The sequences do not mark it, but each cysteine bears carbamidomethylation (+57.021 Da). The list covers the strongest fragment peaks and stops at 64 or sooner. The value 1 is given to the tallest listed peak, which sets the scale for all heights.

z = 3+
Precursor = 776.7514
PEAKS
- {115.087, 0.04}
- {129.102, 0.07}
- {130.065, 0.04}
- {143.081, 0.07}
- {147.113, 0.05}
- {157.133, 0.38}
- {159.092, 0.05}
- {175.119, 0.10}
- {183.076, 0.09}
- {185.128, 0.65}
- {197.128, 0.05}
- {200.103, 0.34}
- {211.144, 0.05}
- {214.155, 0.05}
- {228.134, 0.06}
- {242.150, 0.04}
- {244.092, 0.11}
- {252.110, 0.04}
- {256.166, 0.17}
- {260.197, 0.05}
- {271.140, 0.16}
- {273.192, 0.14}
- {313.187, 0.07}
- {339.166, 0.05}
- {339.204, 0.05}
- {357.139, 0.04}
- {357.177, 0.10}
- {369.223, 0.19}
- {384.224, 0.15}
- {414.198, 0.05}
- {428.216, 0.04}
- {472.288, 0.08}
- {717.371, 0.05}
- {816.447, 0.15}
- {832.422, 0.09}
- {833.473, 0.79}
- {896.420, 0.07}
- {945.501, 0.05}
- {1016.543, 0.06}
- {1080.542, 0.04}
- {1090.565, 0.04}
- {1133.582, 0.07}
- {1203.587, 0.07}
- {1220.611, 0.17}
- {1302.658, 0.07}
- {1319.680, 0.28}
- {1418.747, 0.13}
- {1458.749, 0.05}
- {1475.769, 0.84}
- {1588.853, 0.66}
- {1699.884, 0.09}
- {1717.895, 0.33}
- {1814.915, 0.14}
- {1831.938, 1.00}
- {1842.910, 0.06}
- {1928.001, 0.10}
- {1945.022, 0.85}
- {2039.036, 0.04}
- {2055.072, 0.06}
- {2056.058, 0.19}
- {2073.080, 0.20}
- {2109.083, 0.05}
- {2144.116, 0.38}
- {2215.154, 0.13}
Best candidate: LAAQLNELGVVSGNEPPNRPPR
ID confidence: secure
Modified residues: none
Theoretical neutral mass: 2327.2346 Da
Error: -1.0 ppm
Matched intensity: 87%
Backbone bonds with an ion: 15 of 21
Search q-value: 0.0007
Observed mass: 2327.232 Da
What each peak is: 115.087 is AA-CO internal, 143.081 is AA internal, 157.133 is a2, 175.119 is y1, 185.128 is b2, 200.103 is AQ internal, 214.155 is QL-CO internal, 228.134 is LN internal, 242.150 is QL internal, 244.092 is NE internal, 256.166 is b3, 271.140 is AAQ internal, 313.187 is AQL internal, 339.166 is LNE-H2O internal, 357.177 is LNE internal, 369.223 is y3, 384.224 is b4, 414.198 is NELG internal, 816.447 is y7-NH3, 833.473 is y7, 1133.582 is y10, 1203.587 is y11-NH3, 1220.611 is y11, 1302.658 is y12-NH3, 1319.680 is y12, 1418.747 is y13, 1458.749 is y14-NH3, 1475.769 is y14, 1588.853 is y15, 1699.884 is y16-H2O, 1717.895 is y16, 1814.915 is y17-NH3, 1831.938 is y17, 1928.001 is y18-NH3, 1945.022 is y18, 2055.072 is y19-H2O, 2056.058 is y19-NH3, 2073.080 is y19, 2144.116 is y20, 2215.154 is y21

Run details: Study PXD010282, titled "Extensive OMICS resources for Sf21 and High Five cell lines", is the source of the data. The study covers Spodoptera frugiperda and Trichoplusia ni. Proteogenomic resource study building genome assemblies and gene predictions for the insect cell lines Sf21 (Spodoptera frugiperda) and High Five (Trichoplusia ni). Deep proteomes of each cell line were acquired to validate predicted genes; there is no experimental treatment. Conditions of this sample: strain: Sf21; material: cells; extract: tryptic peptides, high pH reversed-phase prefractionated; method: MaxQuant Andromeda peak list, HCD FTMS. The digest was prepared with trypsin. Where isotope peaks gave a fragment's charge, it was converted to its singly charged m/z.